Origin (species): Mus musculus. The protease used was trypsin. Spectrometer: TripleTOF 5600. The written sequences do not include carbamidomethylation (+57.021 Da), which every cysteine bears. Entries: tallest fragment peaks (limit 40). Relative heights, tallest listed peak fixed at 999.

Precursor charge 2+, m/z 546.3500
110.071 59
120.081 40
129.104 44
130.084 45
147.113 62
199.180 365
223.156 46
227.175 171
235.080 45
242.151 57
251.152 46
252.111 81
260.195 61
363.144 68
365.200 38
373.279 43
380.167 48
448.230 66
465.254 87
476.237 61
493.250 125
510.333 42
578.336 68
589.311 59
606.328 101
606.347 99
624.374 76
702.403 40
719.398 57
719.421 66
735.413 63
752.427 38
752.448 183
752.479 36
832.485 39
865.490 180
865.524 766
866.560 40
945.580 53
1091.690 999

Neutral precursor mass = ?
It comes to 1090.685 Da, via (m/z − 1.00728) × 2.

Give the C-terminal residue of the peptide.
Lysine (K)

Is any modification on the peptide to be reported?
Negative.

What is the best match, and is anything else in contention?
LILQNHILK
Assignment confidence: firm, 99%
Runners-up: n/a

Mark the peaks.
imm. H = 110.071; y1-H2O = 129.104; y1-NH3 = 130.084; y1 = 147.113; a2 = 199.180; b2 = 227.175; int. LQ = 242.151; int. NH = 252.111; y2 = 260.195; y3 = 373.279; int. QNH = 380.167; int. LQNH = 493.250; y4 = 510.333; y5 = 624.374; b6-NH3 = 702.403; b6 = 719.421; y6-NH3 = 735.413; y6 = 752.448; y7 = 865.524; b8 = 945.580; precursor = 1091.690